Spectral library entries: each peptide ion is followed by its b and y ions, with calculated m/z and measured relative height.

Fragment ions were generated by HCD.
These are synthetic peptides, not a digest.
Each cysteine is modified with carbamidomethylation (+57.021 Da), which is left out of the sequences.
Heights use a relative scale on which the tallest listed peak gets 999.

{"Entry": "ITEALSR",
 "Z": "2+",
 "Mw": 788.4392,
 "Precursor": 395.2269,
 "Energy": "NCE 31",
 "peaks": [[676.362,999,"y6"],[575.315,932,"y5"],[446.272,533,"y4"],[175.119,155,"y1"],[215.139,143,"b2"],[375.235,128,"y3"],[262.151,110,"y2"],[415.219,16,"b4"],[338.685,7,"y6++"],[344.182,5,"b3"]]}

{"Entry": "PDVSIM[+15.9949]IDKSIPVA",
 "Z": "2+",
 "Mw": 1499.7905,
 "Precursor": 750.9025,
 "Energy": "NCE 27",
 "peaks": [[286.176,999,"y3"],[1215.629,472,"b11"],[213.087,157,"b2"],[312.155,119,"b3"],[1102.545,94,"b10"],[989.534,79,"y9"],[399.187,71,"b4"],[1189.650,65,"y11"],[656.844,60,"b12++"],[551.776,54,"b10++"],[887.418,52,"b8"],[659.307,52,"b6"],[729.414,49,"y7"],[772.391,43,"b7"],[706.379,40,"b13++"],[512.271,40,"b5"],[1015.513,39,"b9"],[842.498,34,"y8"],[189.123,28,"y2"],[399.260,24,"y4"],[1288.718,22,"y12"],[614.387,20,"y6"],[608.318,18,"b11++"]]}

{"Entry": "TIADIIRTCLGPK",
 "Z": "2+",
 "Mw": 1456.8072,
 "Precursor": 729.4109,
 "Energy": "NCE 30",
 "peaks": [[622.345,999,"y11++"],[1243.683,869,"y11"],[529.313,825,"y9++"],[215.139,776,"b2"],[1214.656,718,"b11"],[301.187,632,"y3"],[244.166,619,"y2"],[944.535,495,"y8"],[831.451,382,"y7"],[1157.635,367,"b10"],[401.203,318,"b4"],[1172.646,281,"y10"],[147.113,242,"y1"],[1057.619,239,"y9"],[678.887,224,"y12++"],[586.826,194,"y10++"],[1044.551,169,"b9"],[675.349,165,"y6"],[783.472,131,"b7"],[414.271,130,"y4"],[286.176,102,"b3"],[514.287,98,"b5"],[574.302,58,"y5"],[884.520,36,"b8"],[472.771,28,"y8++"]]}

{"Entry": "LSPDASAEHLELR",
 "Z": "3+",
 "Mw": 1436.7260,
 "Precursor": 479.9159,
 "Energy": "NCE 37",
 "peaks": [[667.389,999,"y5"],[288.203,896,"y2"],[530.330,872,"y4"],[334.198,601,"y5++"],[417.246,579,"y3"],[954.500,577,"y8"],[796.431,556,"y6"],[175.119,529,"y1"],[477.754,519,"y8++"],[867.468,512,"y7"],[570.786,499,"y10++"],[513.272,427,"y9++"],[201.123,351,"b2"],[1140.564,345,"y10"],[1025.537,315,"y9"],[413.203,260,"b4"],[434.238,227,"y7++"],[619.312,100,"y11++"],[398.719,90,"y6++"],[1150.537,26,"b11"],[662.828,15,"y12++"]]}

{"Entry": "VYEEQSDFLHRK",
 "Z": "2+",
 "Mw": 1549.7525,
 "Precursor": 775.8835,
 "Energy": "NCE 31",
 "peaks": [[902.484,999,"y7"],[726.349,938,"y11++"],[263.139,740,"b2"],[1030.543,711,"y8"],[700.425,707,"y5"],[1288.628,655,"y10"],[644.818,635,"y10++"],[1159.585,571,"y9"],[440.273,407,"y3"],[392.182,370,"b3"],[303.214,360,"y2"],[815.452,328,"y6"],[553.357,148,"y4"],[147.113,137,"y1"]]}

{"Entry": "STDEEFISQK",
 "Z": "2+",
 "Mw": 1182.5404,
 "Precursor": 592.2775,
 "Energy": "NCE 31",
 "peaks": [[995.468,999,"y8"],[362.203,975,"y3"],[622.356,485,"y5"],[751.398,477,"y6"],[189.087,448,"b2"],[880.441,343,"y7"],[475.287,309,"y4"],[147.113,197,"y1"],[304.114,151,"b3"],[275.171,128,"y2"],[433.157,83,"b4"],[562.199,51,"b5"],[709.268,42,"b6"],[1096.516,22,"y9"],[548.761,13,"y9++"]]}

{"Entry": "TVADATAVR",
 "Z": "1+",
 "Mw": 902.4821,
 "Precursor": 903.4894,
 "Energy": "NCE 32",
 "peaks": [[517.309,999,"y5"],[175.119,328,"y1"],[387.187,58,"b4"],[201.123,54,"b2"],[630.309,52,"b7"],[458.225,49,"b5"],[345.224,47,"y3"],[559.272,44,"b6"],[632.336,42,"y6"],[446.272,35,"y4"],[272.160,27,"b3"],[703.373,20,"y7"]]}

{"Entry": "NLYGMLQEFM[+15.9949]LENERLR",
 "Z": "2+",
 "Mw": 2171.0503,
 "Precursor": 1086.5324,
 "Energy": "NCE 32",
 "peaks": [[175.119,999,"y1"],[228.134,488,"b2"],[687.390,369,"y5"],[444.304,314,"y3"],[448.219,314,"b4"],[573.347,228,"y4"],[288.203,222,"y2"],[579.260,188,"b5"],[740.864,168,"y11++"],[391.198,168,"b3"],[949.445,162,"b8"],[816.432,152,"y6"]]}

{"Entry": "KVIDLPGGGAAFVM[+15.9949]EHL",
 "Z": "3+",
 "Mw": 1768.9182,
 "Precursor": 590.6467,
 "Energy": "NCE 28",
 "peaks": [[791.376,999,"y6"],[644.307,983,"y5"],[837.483,836,"b9"],[908.520,687,"b10"],[862.413,644,"y7"],[569.366,552,"b5"],[545.239,528,"y4"],[979.557,475,"b11"],[396.191,421,"y6++"],[601.287,324,"y12++"],[419.245,295,"b9++"],[454.764,252,"b10++"],[431.710,211,"y7++"],[269.161,170,"y2"],[390.734,167,"b8++"],[322.657,122,"y5++"],[398.203,114,"y3"],[490.282,113,"b11++"],[362.224,110,"b7++"],[780.461,92,"b8"],[1104.514,83,"y11"],[1126.625,81,"b12"],[456.282,76,"b4"],[341.255,72,"b3"],[933.450,72,"y8"],[132.102,56,"y1"],[723.440,52,"b7"],[990.471,46,"y9"],[333.713,45,"b6++"],[1047.493,42,"y10"],[563.816,35,"b12++"],[657.829,33,"y13++"],[467.229,24,"y8++"],[495.739,17,"y9++"]]}

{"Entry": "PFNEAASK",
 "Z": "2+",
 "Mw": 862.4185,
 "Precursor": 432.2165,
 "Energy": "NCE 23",
 "peaks": [[619.305,999,"y6"],[766.373,761,"y7"],[245.128,369,"b2"],[147.113,144,"y1"],[376.219,107,"y4"],[234.145,104,"y2"],[488.214,76,"b4"],[630.288,75,"b6"],[359.171,73,"b3"],[505.262,70,"y5"],[305.182,57,"y3"],[717.320,41,"b7"],[383.690,39,"y7++"],[559.251,35,"b5"]]}

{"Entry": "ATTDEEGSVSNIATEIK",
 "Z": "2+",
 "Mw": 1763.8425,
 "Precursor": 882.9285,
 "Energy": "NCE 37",
 "peaks": [[561.324,999,"y5"],[875.483,796,"y8"],[260.197,688,"y2"],[490.287,669,"y4"],[1118.605,644,"y11"],[173.092,543,"b2"],[147.113,433,"y1"],[974.552,253,"y9"],[389.239,245,"y3"],[674.408,243,"y6"],[788.451,223,"y7"],[1247.648,216,"y12"],[389.167,197,"b4"],[1061.584,195,"y10"],[1491.717,95,"y14"],[1376.690,91,"y13"]]}

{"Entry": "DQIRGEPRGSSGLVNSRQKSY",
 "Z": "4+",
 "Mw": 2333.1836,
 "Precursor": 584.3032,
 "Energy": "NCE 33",
 "peaks": [[545.957,999,"y15+++"],[689.367,639,"b19+++"],[677.347,634,"b13++"],[699.342,584,"b6"],[182.081,463,"y1"],[620.805,427,"b12++"],[269.113,381,"y2"],[663.344,233,"y12++"],[718.377,118,"b20+++"],[882.443,118,"y7"],[726.881,95,"b14++"],[244.093,83,"b2"],[603.982,82,"b17+++"],[646.668,60,"b18+++"],[768.400,59,"y6"],[491.259,58,"y8++"],[441.725,57,"y7++"],[619.828,52,"y11++"],[476.752,44,"b8++"],[783.903,26,"b15++"],[570.299,26,"b5"],[397.208,25,"y3"],[681.368,25,"y5"],[607.978,23,"y17+++"],[384.704,22,"y6++"],[513.278,19,"b4"],[691.855,18,"y13++"],[981.511,16,"y8"],[697.707,15,"y19+++"],[592.294,12,"b11++"],[547.801,11,"y9++"],[548.778,10,"b10++"],[505.262,7,"b9++"],[357.177,4,"b3"],[199.108,3,"y3++"]]}

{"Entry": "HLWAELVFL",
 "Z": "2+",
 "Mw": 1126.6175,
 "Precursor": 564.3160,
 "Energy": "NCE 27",
 "peaks": [[279.170,999,"y2"],[849.462,813,"b7"],[750.393,786,"b6"],[132.102,261,"y1"],[637.309,220,"b5"],[996.530,99,"b8"],[375.700,76,"b6++"],[251.150,67,"b2"]]}